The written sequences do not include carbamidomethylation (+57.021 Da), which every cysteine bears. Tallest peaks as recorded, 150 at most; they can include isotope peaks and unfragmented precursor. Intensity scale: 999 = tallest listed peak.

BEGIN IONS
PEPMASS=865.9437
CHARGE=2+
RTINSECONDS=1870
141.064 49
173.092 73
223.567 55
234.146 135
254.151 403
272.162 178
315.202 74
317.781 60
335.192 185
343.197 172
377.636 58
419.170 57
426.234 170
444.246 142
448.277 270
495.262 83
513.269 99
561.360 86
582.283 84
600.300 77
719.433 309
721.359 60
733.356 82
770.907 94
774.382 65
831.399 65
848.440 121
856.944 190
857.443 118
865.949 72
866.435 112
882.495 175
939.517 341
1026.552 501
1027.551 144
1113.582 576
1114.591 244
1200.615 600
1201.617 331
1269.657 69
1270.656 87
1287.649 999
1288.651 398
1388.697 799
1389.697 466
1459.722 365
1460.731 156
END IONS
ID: ATVATSSSSGYGTILTSK
Certainty: secure
Calculated mass: 1729.8734 Da
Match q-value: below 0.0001
Protein: Lipoprotein with Yx(FWY)xxD motif (FEAC_16380, A0A0D8FTF1)
Position in protein: 46-63
Precursor neutral mass: 1729.873 Da
Peptide ends: one end was not made by the enzyme
Annotation: y2 (234.146) | y3 (335.192) | y4 (448.277) | y5 (561.360) | y7 (719.433) | y8 (882.495) | y9 (939.517) | y10 (1026.552) | y11 (1113.582) | y12 (1200.615) | y13 (1287.649) | y14 (1388.697) | y15 (1459.722) | b2 (173.092) | b3 (272.162) | b4 (343.197) | b5 (444.246) | y15-18(2+) (721.359) | y16-18(2+) (770.907) | b3-18 (254.151) | b5-18 (426.234) | b6-18 (513.269) | b7-18 (600.300) | a4 (315.202) | prec-18(2+) (856.944) | prec(2+) (865.949) | prec-18(2+) iso1 (857.443) | y10 iso1 (1027.551) | y11 iso1 (1114.591) | y12 iso1 (1201.617) | y13 iso1 (1288.651) | y14 iso1 (1389.697) | y15 iso1 (1460.731)

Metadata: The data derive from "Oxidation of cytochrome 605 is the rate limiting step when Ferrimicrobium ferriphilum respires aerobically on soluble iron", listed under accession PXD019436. Source species: Ferrimicrobium acidiphilum DSM 19497. Digestion was done with trypsin. MS instrument: Orbitrap Fusion | fragmentation: HCD.